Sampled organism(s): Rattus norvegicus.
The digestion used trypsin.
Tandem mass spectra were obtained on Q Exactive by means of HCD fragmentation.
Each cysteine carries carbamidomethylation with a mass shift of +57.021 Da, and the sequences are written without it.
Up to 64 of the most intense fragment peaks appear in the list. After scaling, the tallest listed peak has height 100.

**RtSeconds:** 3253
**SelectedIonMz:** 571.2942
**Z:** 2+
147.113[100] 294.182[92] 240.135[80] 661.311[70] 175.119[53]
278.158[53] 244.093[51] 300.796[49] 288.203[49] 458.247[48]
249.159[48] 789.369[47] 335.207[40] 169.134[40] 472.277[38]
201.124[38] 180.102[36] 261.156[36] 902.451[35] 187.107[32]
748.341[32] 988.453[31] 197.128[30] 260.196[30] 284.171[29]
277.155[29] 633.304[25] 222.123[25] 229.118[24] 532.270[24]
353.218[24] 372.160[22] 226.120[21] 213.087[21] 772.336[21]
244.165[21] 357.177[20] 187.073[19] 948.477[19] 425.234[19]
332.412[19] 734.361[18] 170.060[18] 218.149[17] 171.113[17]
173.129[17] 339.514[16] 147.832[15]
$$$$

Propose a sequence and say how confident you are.
  (-17.03)-QKLQEDEIR (99%)

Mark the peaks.
* 175.119 = y1
* 222.123 = b2-H2O
* 240.135 = b2
* 288.203 = y2
* 335.207 = b3-H2O
* 353.218 = b3
* 532.270 = y4
* 661.311 = y5
* 772.336 = y6-NH3
* 789.369 = y6
* 902.451 = y7

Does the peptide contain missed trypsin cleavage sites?
Yes, 1: after K2.

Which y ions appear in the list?
y1, y2, y4, y5, y6 and y7.

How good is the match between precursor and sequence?
By calculation the m/z is 571.2960, which means an error of -3.2 ppm.